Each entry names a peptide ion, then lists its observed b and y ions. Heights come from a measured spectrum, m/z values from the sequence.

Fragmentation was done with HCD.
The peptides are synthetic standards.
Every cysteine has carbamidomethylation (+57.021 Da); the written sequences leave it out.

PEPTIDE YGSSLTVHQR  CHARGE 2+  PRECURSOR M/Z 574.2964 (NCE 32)
mz 175.119 abund 18 (y1+)
mz 221.092 abund 34 (b2+)
mz 303.178 abund 31 (y2+)
mz 308.124 abund 11 (b3+)
mz 320.680 abund 8 (y5++)
mz 377.222 abund 9 (y6++)
mz 395.156 abund 6 (b4+)
mz 420.738 abund 16 (y7++)
mz 423.211 abund 3 (b8++)
mz 440.236 abund 57 (y3+)
mz 464.254 abund 31 (y8++)
mz 492.765 abund 28 (y9++)
mz 539.305 abund 37 (y4+)
mz 640.353 abund 100 (y5+)
mz 753.437 abund 40 (y6+)
mz 840.469 abund 36 (y7+)
mz 845.415 abund 4 (b8+)
mz 927.501 abund 39 (y8+)
mz 984.522 abund 44 (y9+)

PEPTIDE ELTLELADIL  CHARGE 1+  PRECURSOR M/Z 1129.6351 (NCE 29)
mz 243.134 abund 62 (b2+)
mz 245.186 abund 3 (y2+)
mz 344.182 abund 100 (b3+)
mz 360.213 abund 2 (y3+)
mz 457.266 abund 56 (b4+)
mz 586.308 abund 79 (b5+)
mz 673.377 abund 3 (y6+)
mz 699.392 abund 25 (b6+)
mz 770.429 abund 15 (b7+)
mz 885.456 abund 20 (b8+)

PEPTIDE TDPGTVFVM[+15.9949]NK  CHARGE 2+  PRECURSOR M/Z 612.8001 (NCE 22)
mz 147.113 abund 1 (y1+)
mz 217.082 abund 5 (b2+)
mz 261.156 abund 1 (y2+)
mz 314.135 abund 1 (b3+)
mz 371.156 abund 1 (b4+)
mz 408.191 abund 1 (y3+)
mz 472.204 abund 2 (b5+)
mz 504.763 abund 100 (y9++)
mz 507.260 abund 2 (y4+)
mz 562.276 abund 2 (y10++)
mz 571.272 abund 3 (b6+)
mz 654.328 abund 7 (y5+)
mz 718.341 abund 1 (b7+)
mz 753.396 abund 4 (y6+)
mz 817.409 abund 1 (b8+)
mz 854.444 abund 2 (y7+)
mz 911.466 abund 2 (y8+)
mz 964.444 abund 1 (b9+)
mz 1008.518 abund 8 (y9+)

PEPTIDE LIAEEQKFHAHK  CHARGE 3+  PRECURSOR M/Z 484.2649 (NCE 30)
mz 147.113 abund 24 (y1+)
mz 227.175 abund 16 (b2+)
mz 284.172 abund 10 (y2+)
mz 355.209 abund 6 (y3+)
mz 448.248 abund 6 (y7++)
mz 492.268 abund 7 (y4+)
mz 512.770 abund 7 (y8++)
mz 577.291 abund 9 (y9++)
mz 612.810 abund 100 (y10++)
mz 639.336 abund 10 (y5+)
mz 669.352 abund 27 (y11++)
mz 767.431 abund 6 (y6+)

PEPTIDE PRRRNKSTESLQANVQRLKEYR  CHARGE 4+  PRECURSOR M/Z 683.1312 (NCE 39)
mz 175.119 abund 68 (y1+)
mz 254.161 abund 11 (b2+)
mz 283.685 abund 9 (b4++)
mz 338.182 abund 100 (y2+)
mz 442.585 abund 5 (b11+++)
mz 448.270 abund 5 (b7++)
mz 467.225 abund 5 (y3+)
mz 485.271 abund 7 (b12+++)
mz 508.950 abund 5 (b13+++)
mz 563.315 abund 5 (b9++)
mz 595.320 abund 11 (y4+)
mz 638.860 abund 8 (y10++)
mz 663.373 abund 20 (b11++)
mz 702.889 abund 10 (y11++)
mz 708.404 abund 11 (y5+)
mz 712.402 abund 6 (b18+++)
mz 727.403 abund 10 (b12++)
mz 755.100 abund 7 (b19+++)
mz 759.431 abund 7 (y12++)
mz 762.921 abund 8 (b13++)
mz 798.114 abund 16 (b20+++)
mz 802.947 abund 17 (y13++)
mz 819.943 abund 6 (b14++)
mz 826.121 abund 6 (y20+++)
mz 852.469 abund 8 (b21+++)
mz 867.468 abund 11 (y14++)
mz 917.992 abund 8 (y15++)

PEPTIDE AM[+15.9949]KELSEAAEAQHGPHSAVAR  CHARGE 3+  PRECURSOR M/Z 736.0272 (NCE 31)
mz 175.119 abund 13 (y1+)
mz 219.080 abund 17 (b2+)
mz 347.175 abund 7 (b3+)
mz 397.717 abund 11 (y8++)
mz 466.246 abund 17 (y9++)
mz 476.217 abund 15 (b4+)
mz 503.294 abund 11 (y5+)
mz 565.794 abund 16 (y11++)
mz 589.301 abund 11 (b5+)
mz 630.316 abund 14 (y12++)
mz 665.834 abund 29 (y13++)
mz 701.353 abund 25 (y14++)
mz 735.338 abund 21 (b14++)
mz 737.405 abund 30 (y7+)
mz 765.874 abund 28 (y15++)
mz 794.427 abund 52 (y8+)
mz 809.390 abund 100 (y16++)
mz 865.932 abund 100 (y17++)
mz 930.453 abund 85 (y18++)
mz 931.486 abund 68 (y9+)
mz 994.501 abund 72 (y19++)
mz 1059.544 abund 10 (y10+)
mz 1130.581 abund 16 (y11+)

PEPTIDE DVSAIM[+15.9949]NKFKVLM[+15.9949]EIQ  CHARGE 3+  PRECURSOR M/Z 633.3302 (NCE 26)
mz 147.076 abund 100 (y1+)
mz 215.103 abund 33 (b2+)
mz 260.160 abund 11 (y2+)
mz 302.135 abund 7 (b3+)
mz 373.172 abund 10 (b4+)
mz 389.203 abund 1 (y3+)
mz 486.256 abund 8 (b5+)
mz 536.238 abund 2 (y4+)
mz 576.328 abund 1 (y9++)
mz 625.334 abund 3 (b11++)
mz 633.350 abund 28 (y10++)
mz 649.323 abund 1 (y5+)
mz 681.876 abund 3 (b12++)
mz 706.867 abund 3 (y11++)
mz 763.409 abund 6 (y12++)
mz 798.928 abund 5 (y13++)
mz 819.915 abund 46 (b14++)
mz 842.444 abund 51 (y14++)
mz 876.457 abund 29 (b15++)
mz 1022.498 abund 3 (b9+)
mz 1150.593 abund 1 (b10+)
mz 1249.661 abund 1 (b11+)

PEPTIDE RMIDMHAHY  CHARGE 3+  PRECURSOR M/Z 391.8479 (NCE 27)
mz 182.081 abund 51 (y1+)
mz 264.122 abund 15 (y4++)
mz 288.149 abund 11 (b2+)
mz 319.140 abund 17 (y2+)
mz 329.642 abund 35 (y5++)
mz 390.177 abund 19 (y3+)
mz 392.683 abund 19 (b6++)
mz 401.233 abund 8 (b3+)
mz 428.202 abund 11 (b7++)
mz 496.731 abund 8 (b8++)
mz 509.218 abund 3 (y8++)
mz 516.260 abund 100 (b4+)
mz 527.236 abund 16 (y4+)
mz 647.300 abund 20 (b5+)
mz 773.304 abund 3 (y6+)
mz 784.359 abund 6 (b6+)
mz 855.396 abund 27 (b7+)

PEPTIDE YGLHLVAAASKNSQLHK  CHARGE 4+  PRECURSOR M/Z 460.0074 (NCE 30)
mz 147.113 abund 37 (y1+)
mz 221.092 abund 8 (b2+)
mz 284.172 abund 14 (y2+)
mz 427.746 abund 12 (y7++)
mz 471.235 abund 36 (b4+)
mz 501.951 abund 51 (y14+++)
mz 506.780 abund 48 (y9++)
mz 539.646 abund 13 (y15+++)
mz 542.299 abund 64 (y10++)
mz 558.653 abund 100 (y16+++)
mz 577.817 abund 80 (y11++)
mz 584.319 abund 32 (b5+)
mz 612.346 abund 16 (y5+)
mz 627.352 abund 19 (y12++)
mz 683.894 abund 26 (y13++)
mz 726.389 abund 30 (y6+)
mz 941.516 abund 9 (y8+)

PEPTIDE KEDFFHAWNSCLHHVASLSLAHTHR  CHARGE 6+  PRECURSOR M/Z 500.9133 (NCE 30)
mz 175.119 abund 39 (y1+)
mz 207.116 abund 7 (y3++)
mz 275.646 abund 40 (y4++)
mz 311.164 abund 37 (y5++)
mz 312.178 abund 24 (y2+)
mz 312.179 abund 24 (y8+++)
mz 367.706 abund 25 (y6++)
mz 373.172 abund 7 (b3+)
mz 402.687 abund 14 (b6++)
mz 411.222 abund 100 (y7++)
mz 413.226 abund 55 (y3+)
mz 438.206 abund 17 (b7++)
mz 443.578 abund 12 (y12+++)
mz 467.764 abund 35 (y8++)
mz 489.264 abund 27 (y13+++)
mz 511.281 abund 66 (y9++)
mz 520.240 abund 5 (b4+)
mz 526.959 abund 6 (y14+++)
mz 531.246 abund 8 (b8++)
mz 546.799 abund 26 (y10++)
mz 550.284 abund 55 (y4+)
mz 580.302 abund 8 (y15+++)
mz 588.267 abund 23 (b9++)
mz 596.333 abund 12 (y11++)
mz 603.935 abund 37 (b14+++)
mz 609.313 abund 10 (y16+++)
mz 621.322 abund 61 (y5+)
mz 631.783 abund 13 (b10++)
mz 636.958 abund 17 (b15+++)
mz 647.327 abund 9 (y17+++)
mz 664.863 abund 20 (y12++)
mz 667.309 abund 9 (b5+)
mz 689.648 abund 10 (b17+++)
mz 734.406 abund 14 (y6+)
mz 804.367 abund 11 (b6+)
mz 821.438 abund 25 (y7+)
mz 836.870 abund 30 (b13++)
mz 875.405 abund 10 (b7+)

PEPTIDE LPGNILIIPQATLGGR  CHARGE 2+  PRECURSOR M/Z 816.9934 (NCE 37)
mz 175.119 abund 41 (y1+)
mz 211.144 abund 24 (b2+)
mz 268.166 abund 13 (b3+)
mz 382.208 abund 61 (b4+)
mz 495.293 abund 32 (b5+)
mz 608.377 abund 16 (b6+)
mz 799.442 abund 100 (y8+)
mz 912.526 abund 53 (y9+)
mz 1025.610 abund 57 (y10+)
mz 1138.694 abund 53 (y11+)
mz 1251.778 abund 11 (y12+)
mz 1422.843 abund 16 (y14+)

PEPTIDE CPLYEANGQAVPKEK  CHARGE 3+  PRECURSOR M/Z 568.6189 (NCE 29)
mz 147.113 abund 16 (y1+)
mz 251.155 abund 2 (y4++)
mz 276.155 abund 4 (y2+)
mz 371.175 abund 25 (b3+)
mz 428.748 abund 3 (y8++)
mz 501.303 abund 100 (y4+)
mz 521.288 abund 3 (y10++)
mz 534.238 abund 9 (b4+)
mz 585.809 abund 8 (y11++)
mz 600.372 abund 16 (y5+)
mz 663.281 abund 18 (b5+)
mz 667.341 abund 15 (y12++)
mz 671.409 abund 41 (y6+)
mz 723.883 abund 4 (y13++)
mz 734.318 abund 21 (b6+)
mz 772.409 abund 4 (y14++)
mz 848.361 abund 9 (b7+)
mz 856.489 abund 4 (y8+)
mz 905.382 abund 5 (b8+)
mz 1104.478 abund 5 (b10+)

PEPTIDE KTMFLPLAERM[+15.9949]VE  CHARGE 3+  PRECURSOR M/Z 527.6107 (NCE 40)
mz 148.060 abund 25 (y1+)
mz 230.150 abund 6 (b2+)
mz 247.129 abund 3 (y2+)
mz 311.175 abund 2 (b5++)
mz 340.158 abund 3 (y5++)
mz 359.701 abund 2 (b6++)
mz 361.190 abund 8 (b3+)
mz 375.676 abund 1 (y6++)
mz 394.164 abund 1 (y3+)
mz 480.745 abund 6 (y8++)
mz 508.259 abund 39 (b4+)
mz 550.265 abund 8 (y4+)
mz 621.343 abund 100 (b5+)
mz 679.308 abund 15 (y5+)
mz 718.396 abund 6 (b6+)
mz 750.345 abund 54 (y6+)
mz 831.480 abund 7 (b7+)
mz 863.429 abund 16 (y7+)
mz 960.482 abund 8 (y8+)

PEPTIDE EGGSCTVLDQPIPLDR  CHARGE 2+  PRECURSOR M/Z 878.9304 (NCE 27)
mz 175.119 abund 9 (y1+)
mz 290.146 abund 3 (y2+)
mz 331.125 abund 2 (b4+)
mz 403.230 abund 2 (y3+)
mz 491.155 abund 3 (b5+)
mz 500.283 abund 100 (y4+)
mz 592.203 abund 3 (b6+)
mz 613.367 abund 3 (y5+)
mz 691.272 abund 5 (b7+)
mz 710.420 abund 51 (y6+)
mz 804.356 abund 5 (b8+)
mz 838.478 abund 25 (y7+)
mz 919.383 abund 5 (b9+)
mz 953.505 abund 36 (y8+)
mz 1047.441 abund 7 (b10+)
mz 1066.589 abund 57 (y9+)
mz 1165.658 abund 18 (y10+)
mz 1257.578 abund 8 (b12+)
mz 1266.705 abund 17 (y11+)
mz 1426.736 abund 6 (y12+)